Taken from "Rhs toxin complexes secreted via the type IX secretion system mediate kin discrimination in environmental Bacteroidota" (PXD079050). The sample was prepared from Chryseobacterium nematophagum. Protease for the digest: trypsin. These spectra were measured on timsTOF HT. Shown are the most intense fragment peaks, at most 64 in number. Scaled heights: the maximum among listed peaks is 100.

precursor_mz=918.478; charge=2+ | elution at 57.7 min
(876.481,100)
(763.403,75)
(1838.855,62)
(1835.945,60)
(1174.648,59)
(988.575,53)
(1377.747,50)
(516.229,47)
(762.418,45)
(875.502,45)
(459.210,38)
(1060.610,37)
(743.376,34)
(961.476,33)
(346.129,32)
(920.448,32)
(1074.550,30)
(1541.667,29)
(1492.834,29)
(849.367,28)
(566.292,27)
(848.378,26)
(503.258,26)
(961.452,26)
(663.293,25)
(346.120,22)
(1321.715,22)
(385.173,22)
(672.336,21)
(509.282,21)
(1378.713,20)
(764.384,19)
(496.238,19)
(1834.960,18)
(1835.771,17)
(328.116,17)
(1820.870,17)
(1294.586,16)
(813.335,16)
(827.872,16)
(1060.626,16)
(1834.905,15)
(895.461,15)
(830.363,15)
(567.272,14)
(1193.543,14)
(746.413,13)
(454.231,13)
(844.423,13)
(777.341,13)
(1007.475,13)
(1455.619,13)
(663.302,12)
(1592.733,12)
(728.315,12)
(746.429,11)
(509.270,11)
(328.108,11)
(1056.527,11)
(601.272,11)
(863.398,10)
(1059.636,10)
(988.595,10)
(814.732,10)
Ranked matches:
#1 DTEIGFNAILPVAANYK (very strong, 99%)
Formula: C84H130N20O26
Theoretical neutral mass: 1834.9465 Da
Matched intensity: 34%
Cleavages seen: 9 of 16
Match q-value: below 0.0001
What each peak is:
(876.481,100) = ?
(763.403,75) = ?
(1838.855,62) = ?
(1835.945,60) = prec
(1174.648,59) = ?
(988.575,53) = y9
(1377.747,50) = y13
(516.229,47) = b5
(762.418,45) = y7
(875.502,45) = y8
(459.210,38) = b4
(1060.610,37) = ?
(743.376,34) = ?
(961.476,33) = ?
(346.129,32) = ?
(920.448,32) = ?
(1074.550,30) = b10
(1541.667,29) = ?
(1492.834,29) = ?
(849.367,28) = ?
(566.292,27) = y5
(848.378,26) = b8
(503.258,26) = ?
(961.452,26) = b9
(663.293,25) = ?
(346.120,22) = b3
(1321.715,22) = ?
(385.173,22) = ?
(672.336,21) = ?
(509.282,21) = ?
(1378.713,20) = ?
(764.384,19) = ?
(496.238,19) = ?
(1834.960,18) = ?
(1835.771,17) = ?
(328.116,17) = b3-H2O
(1820.870,17) = ?
(1294.586,16) = ?
(813.335,16) = ?
(827.872,16) = ?
(1060.626,16) = ?
(1834.905,15) = ?
(895.461,15) = ?
(830.363,15) = b8-H2O
(567.272,14) = ?
(1193.543,14) = ?
(746.413,13) = ?
(454.231,13) = ?
(844.423,13) = ?
(777.341,13) = b7
(1007.475,13) = ?
(1455.619,13) = ?
(663.302,12) = b6
(1592.733,12) = ?
(728.315,12) = ?
(746.429,11) = ?
(509.270,11) = ?
(328.108,11) = ?
(1056.527,11) = b10-H2O
(601.272,11) = ?
(863.398,10) = ?
(1059.636,10) = y10
(988.595,10) = ?
(814.732,10) = ?